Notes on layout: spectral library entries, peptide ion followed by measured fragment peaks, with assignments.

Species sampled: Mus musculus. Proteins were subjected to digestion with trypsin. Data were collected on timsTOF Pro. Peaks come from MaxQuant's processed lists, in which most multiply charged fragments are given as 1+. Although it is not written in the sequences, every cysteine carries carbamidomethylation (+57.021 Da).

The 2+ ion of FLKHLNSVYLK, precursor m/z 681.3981
250.133,12
302.152,11
347.182,13
393.192,9
398.734,9
413.261,11
423.208,12
423.256,9 y3
429.228,10
433.282,15
438.753,10
443.202,10
452.257,10
478.797,15
479.760,13
487.088,15
493.257,12
508.303,13 b4-H2O
509.296,23 b4-NH3
522.327,36 y4
525.301,18
533.275,14
551.326,36 y9^2+
551.817,16 b9^2+
565.799,12
569.303,11
651.372,8
661.370,10
664.382,10
679.384,29
686.353,12
698.351,11
714.356,15
721.403,11
723.407,37 y6
729.359,12
753.437,16 b6
757.426,12
774.466,10
790.426,8
810.421,9
827.438,10
828.445,14
836.480,74 y7
840.476,19 b7
841.465,8
843.418,14
853.490,9
858.488,10
891.499,15
895.521,11
911.542,11
921.530,20 b8-H2O
922.516,22 b8-NH3
940.530,32
946.481,8
955.527,38 y8-H2O
956.546,13
973.541,44 y8
974.545,100
1058.566,8
1062.608,8
1102.593,47 b9
1361.796,61 parent
Reliability: near certain

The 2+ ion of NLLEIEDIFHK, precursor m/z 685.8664
200.139,19 a2
216.094,5
228.134,6 b2
243.129,9
281.171,6
284.176,7 y2
294.139,6
313.182,5
328.144,5
342.222,5
343.157,6
349.189,5
357.170,8
357.183,5
376.185,6 DIF internal
389.146,9
396.196,5
397.208,5
431.234,18 y3
439.187,11
443.241,5
447.213,7
451.240,7 y7^2+
452.236,7
470.252,16 b4
503.286,5
507.757,7
518.177,9
544.320,13 y4
562.748,5
570.258,6
578.976,7
600.283,15
620.830,6
634.319,9
640.791,7
642.134,6
648.227,6
655.843,5
659.350,13 y5
667.329,12
706.389,5
769.415,6
770.404,9
779.399,5
788.390,29 y6
790.346,7
798.380,14
815.029,6
815.431,7
847.431,5
853.485,6
883.462,8 y7-H2O
884.411,6
901.476,46 y7
938.470,5
970.487,5
1012.518,18 y8-H2O
1022.581,5
1030.518,100 y8
1040.503,10
1139.559,6
1143.603,73 y9
1268.674,14
Reliability: near certain

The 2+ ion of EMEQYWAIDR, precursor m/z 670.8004
215.084,9
290.141,11 y2
297.190,18
339.694,9
351.140,10
358.149,9
398.207,10
401.699,10
425.153,16
451.164,13
474.262,36 y4
477.193,15
477.724,9
485.212,12
493.203,12
494.198,13
537.724,10
542.220,10
545.258,11
545.345,10
549.124,22
566.195,10
568.341,19
568.409,12
598.953,11
613.638,10
619.798,11
625.365,18
652.339,11
660.348,77 y5
661.275,14
662.349,16
698.281,9
717.226,9
719.237,13
720.707,11
773.377,14
784.404,11
802.410,34
822.346,13
823.417,100 y6
850.416,13
869.477,51
874.452,10
889.386,10
921.003,19
927.505,11
934.443,15 y7-NH3
935.431,11
951.469,62 y7
983.552,11
999.532,14
999.549,9
1045.478,12
1064.486,18
1071.462,10
1080.520,35 y8
1127.494,14
1215.586,10
1291.775,14
1342.599,37
1794.865,20
1838.895,27
1914.907,14
Reliability: near certain

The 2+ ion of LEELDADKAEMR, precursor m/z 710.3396
243.132,28 b2
308.156,30
323.114,15
340.163,18
397.168,16
412.174,28
421.129,38
435.193,35
439.291,34
444.209,20 DKAE internal
475.176,13
506.235,36 y4
539.240,16
547.244,15
554.811,29
567.257,20
569.662,18
575.249,20
575.295,20
603.782,25
616.719,26
628.281,24
634.331,73 y5
644.834,29
645.297,24 y11-NH3^2+
655.322,32
662.865,26
669.293,34
691.826,31
692.339,18
701.328,49 parent-H2O^2+
745.374,27
749.362,48 y6
752.523,15
762.410,13
776.313,26
813.968,11
820.401,75 y7
827.289,16
831.433,29
841.419,12
842.412,16
846.420,48
891.069,33
893.510,34
897.404,17 b8-NH3
918.387,13 y8-NH3
935.425,100 y8
942.477,11
975.956,17
1043.435,23
1048.500,44 y9
1079.532,40
1080.520,21
1081.451,12
1090.514,25
1157.477,11
1159.556,27 y10-H2O
1166.462,23
1177.552,88 y10
1307.596,64
1309.602,12
1320.592,15
1345.654,42
Reliability: near certain

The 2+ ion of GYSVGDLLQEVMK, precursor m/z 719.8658
219.144,11
247.139,17
249.157,8
280.143,14
290.111,33 b3-H2O
358.181,9
361.177,17
362.192,10
377.214,17 y3
389.208,17
415.184,10
436.150,8
443.268,13
471.201,9
477.186,12
485.314,21
486.273,10
496.270,14
499.291,9
553.152,13
557.367,9
573.275,15
590.262,17
597.296,15
602.294,13
609.826,13 y11^2+
619.348,22
627.332,14
631.293,26
634.321,15 y5
638.313,26
676.310,15
690.323,10
695.370,17
700.335,14
715.379,23
743.379,64
747.406,32 y6
752.397,8
781.323,15
787.411,9 b8-H2O
815.391,8
834.343,8
860.474,15 y7
873.429,9
903.484,9
926.444,9
926.484,8
952.491,8
958.481,9 y8-NH3
976.515,9
981.558,8
982.287,8
986.440,8
987.447,10
1032.543,100 y9
1073.495,8
1100.555,26
1131.610,18 y10
1213.638,10
1218.654,12 y11
1258.571,33
1613.879,12
2407.046,12
Reliability: near certain

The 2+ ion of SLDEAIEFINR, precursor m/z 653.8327
275.104,7
289.159,9 y2
316.149,17 b3
333.161,7
345.220,10
387.271,8
390.128,9
402.243,16 y3
429.142,7
434.182,9
445.189,12 b4
446.148,8
446.236,11
492.290,20
498.214,10 b5-H2O
516.230,8 b5
549.314,25 y4
554.185,10
558.237,7
572.193,18
585.330,7
590.286,12
605.372,32
611.295,7 b6-H2O
631.809,7
632.810,8
664.342,13
666.384,8
678.355,87 y5
682.353,37
685.430,39
718.461,20
724.375,34
749.397,27
775.430,7
781.411,8
791.439,84 y6
796.467,14
805.495,30
813.492,38
829.407,22
838.471,12
840.472,9
846.476,7
862.481,92 y7
862.512,75
894.495,8
933.520,10
949.546,100
963.508,8
983.575,8
991.512,14 y8
992.523,32
1005.513,7
1017.581,12
1047.558,7
1060.591,32
1080.583,8
1106.549,66 y9
1150.600,7
1209.594,9
1271.627,7
1288.690,11
1306.738,9
Reliability: near certain